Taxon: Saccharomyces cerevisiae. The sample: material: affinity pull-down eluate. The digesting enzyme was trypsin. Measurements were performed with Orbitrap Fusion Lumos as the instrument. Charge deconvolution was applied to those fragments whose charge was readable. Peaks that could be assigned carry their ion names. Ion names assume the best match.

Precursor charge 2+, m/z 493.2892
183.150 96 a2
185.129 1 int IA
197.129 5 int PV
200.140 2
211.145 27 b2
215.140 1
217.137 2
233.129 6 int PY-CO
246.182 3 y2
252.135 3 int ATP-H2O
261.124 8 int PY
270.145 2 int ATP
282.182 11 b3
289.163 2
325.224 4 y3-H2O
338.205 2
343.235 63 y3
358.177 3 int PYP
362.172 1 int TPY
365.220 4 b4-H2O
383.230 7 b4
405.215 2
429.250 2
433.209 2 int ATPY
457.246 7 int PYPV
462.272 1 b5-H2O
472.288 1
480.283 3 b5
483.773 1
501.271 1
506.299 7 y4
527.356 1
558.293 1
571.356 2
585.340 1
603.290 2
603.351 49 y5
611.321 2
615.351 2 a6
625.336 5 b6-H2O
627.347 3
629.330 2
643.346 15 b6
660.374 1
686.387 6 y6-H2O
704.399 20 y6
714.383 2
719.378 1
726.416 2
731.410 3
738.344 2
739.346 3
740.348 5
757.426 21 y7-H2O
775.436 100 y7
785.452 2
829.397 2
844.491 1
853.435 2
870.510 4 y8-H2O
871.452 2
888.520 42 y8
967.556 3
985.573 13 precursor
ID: PIATPYPVK [99%]
Elemental formula: C48H76N10O12 | Calculated monoisotopic mass: 984.5644 Da | Explained intensity: 90% | Cleavages seen: 7 of 8 | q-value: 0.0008 | Source protein: Acetyl-CoA carboxylase (ACC1, Q00955) | Organism: Saccharomyces cerevisiae | Order not shown by the fragments: V8-K9